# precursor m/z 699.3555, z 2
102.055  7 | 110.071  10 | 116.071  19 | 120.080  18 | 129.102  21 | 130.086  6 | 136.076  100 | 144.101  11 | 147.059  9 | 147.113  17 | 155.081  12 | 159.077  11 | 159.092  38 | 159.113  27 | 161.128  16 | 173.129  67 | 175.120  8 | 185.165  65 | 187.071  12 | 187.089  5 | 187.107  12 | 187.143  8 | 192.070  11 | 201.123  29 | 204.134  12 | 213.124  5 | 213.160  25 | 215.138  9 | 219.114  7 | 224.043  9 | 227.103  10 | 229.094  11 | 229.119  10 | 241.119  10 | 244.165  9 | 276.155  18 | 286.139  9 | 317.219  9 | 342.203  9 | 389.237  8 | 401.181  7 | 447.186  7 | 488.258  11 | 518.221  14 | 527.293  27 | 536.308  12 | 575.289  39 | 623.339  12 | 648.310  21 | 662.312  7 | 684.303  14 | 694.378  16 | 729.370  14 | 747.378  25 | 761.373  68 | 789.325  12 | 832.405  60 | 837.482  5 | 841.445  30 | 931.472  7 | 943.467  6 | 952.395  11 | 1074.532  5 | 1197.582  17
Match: none found
Neutral mass: 1396.696 Da

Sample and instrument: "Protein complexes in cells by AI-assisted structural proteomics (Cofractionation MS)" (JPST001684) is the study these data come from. Taxonomy: Bacillus subtilis subsp. subtilis str. 168. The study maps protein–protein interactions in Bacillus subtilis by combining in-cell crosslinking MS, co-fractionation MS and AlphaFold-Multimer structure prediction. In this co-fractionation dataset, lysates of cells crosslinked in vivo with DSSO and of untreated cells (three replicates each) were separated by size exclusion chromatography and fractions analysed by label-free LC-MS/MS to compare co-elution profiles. Recorded for this sample: strain: 168. The sample was digested using trypsin. The mass spectrometer used for acquisition was Q Exactive.